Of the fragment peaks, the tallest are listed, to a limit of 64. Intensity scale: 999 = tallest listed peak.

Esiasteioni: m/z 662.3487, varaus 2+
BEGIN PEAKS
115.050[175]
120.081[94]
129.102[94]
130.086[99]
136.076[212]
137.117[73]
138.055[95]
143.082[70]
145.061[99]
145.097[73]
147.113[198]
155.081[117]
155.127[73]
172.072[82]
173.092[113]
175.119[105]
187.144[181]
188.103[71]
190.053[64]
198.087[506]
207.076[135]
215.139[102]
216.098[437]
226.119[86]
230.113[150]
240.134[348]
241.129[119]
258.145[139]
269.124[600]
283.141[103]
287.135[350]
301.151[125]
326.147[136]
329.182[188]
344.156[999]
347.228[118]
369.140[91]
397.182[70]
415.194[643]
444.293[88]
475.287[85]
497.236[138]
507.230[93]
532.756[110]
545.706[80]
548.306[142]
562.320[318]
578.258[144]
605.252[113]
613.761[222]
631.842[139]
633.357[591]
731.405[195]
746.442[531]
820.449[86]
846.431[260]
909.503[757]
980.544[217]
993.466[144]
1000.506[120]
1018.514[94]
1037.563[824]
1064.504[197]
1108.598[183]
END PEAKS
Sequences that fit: {"(carb)-ATAGAYIASQTVK": "firm, 99%"}
Monoisotopic mass: 1322.6830 Da; Precursor error: -0.1 ppm; Intensity explained: 68%; Backbone bonds with an ion: 11 of 12; Source protein: Proteasome subunit beta type-5 (PSMB5, P28074)
Matched peaks: y1 +K at 147.11; y3 +TV at 347.23; y4 +Q at 475.29; y5 +S at 562.32; y6 +A at 633.36; y7 +I at 746.44; y8 +Y at 909.50; y9 +A at 980.54; y10 +G at 1037.56; y11 +A at 1108.60; b1 +(carb)-A at 115.05; b2 +T at 216.10; b3 +A at 287.14; b4 +G at 344.16; b5 +A at 415.19; b6 +Y at 578.26; y1-H2O at 129.10; y1-NH3 at 130.09; b2-H2O at 198.09; b3-H2O at 269.12; b4-H2O at 326.15; b5-H2O at 397.18; a2 at 188.10; int TA-CO at 145.10; int TA-H2O at 155.08; int TA at 173.09; int QT at 230.11; int TAGA at 301.15; int QTV at 329.18; imm Y at 136.08

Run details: Derived from Homo sapiens. Sample conditions: material: cells; strain: 143B.TK- and its rho0 derivative (mixed); method: SILAC labelling, Q Exactive; silac mix: rho0 cells versus parental 143B.TK- cells. The enzyme used for digestion was trypsin. Which fragmentation method? HCD.